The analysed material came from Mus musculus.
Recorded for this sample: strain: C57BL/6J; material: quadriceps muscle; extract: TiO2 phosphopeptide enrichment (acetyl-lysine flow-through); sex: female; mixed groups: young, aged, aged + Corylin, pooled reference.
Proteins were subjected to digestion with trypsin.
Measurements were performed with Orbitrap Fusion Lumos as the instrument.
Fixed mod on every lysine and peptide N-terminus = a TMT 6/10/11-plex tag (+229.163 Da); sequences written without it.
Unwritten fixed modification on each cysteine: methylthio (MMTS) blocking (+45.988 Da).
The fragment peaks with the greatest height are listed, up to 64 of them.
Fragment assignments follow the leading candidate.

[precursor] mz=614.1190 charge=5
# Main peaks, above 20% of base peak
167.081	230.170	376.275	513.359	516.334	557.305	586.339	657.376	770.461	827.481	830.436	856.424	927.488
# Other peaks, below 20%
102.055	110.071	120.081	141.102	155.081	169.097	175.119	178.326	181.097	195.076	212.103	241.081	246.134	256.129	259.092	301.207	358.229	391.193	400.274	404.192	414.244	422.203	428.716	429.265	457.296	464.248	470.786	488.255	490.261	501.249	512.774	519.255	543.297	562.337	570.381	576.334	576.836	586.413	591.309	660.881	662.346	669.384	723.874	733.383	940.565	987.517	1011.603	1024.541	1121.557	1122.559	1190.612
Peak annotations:
| m/z | ion |
|---|---|
| 175.119 | y1 |
| 391.193 | y3 |
| 490.261 | y4 |
| 591.309 | y5 |
| 662.346 | y6 |
| 733.383 | y7 |
| 830.436 | y8 |
| 927.488 | y9 |
| 464.248 | y9^2 |
| 1024.541 | y10 |
| 512.774 | y10^2 |
| 358.229 | b1 |
| 457.296 | b2 |
| 586.339 | b3 |
| 657.376 | b4 |
| 770.461 | b5 |
| 827.481 | b6 |
| 940.565 | b7 |
| 1011.603 | b8 |
| 1190.612 | y12-H2O |
| 141.102 | int PA-CO |
| 155.081 | int PG |
| 169.097 | int PA |
| 256.129 | int SPA |
| 102.055 | imm(E) |
| 230.170 | intact tag |
Ranked matches:
  QVEALGLAT(+79.97)GVSPAPGTPSPPPAATVTDR: 0.60
  QVEALGLATGVSPAPGTPS(+79.97)PPPAATVTDR: 0.20
  QVEALGLATGVS(+79.97)PAPGTPSPPPAATVTDR: 0.15
The fragments leave the site open.
Observed mass: 3065.559 Da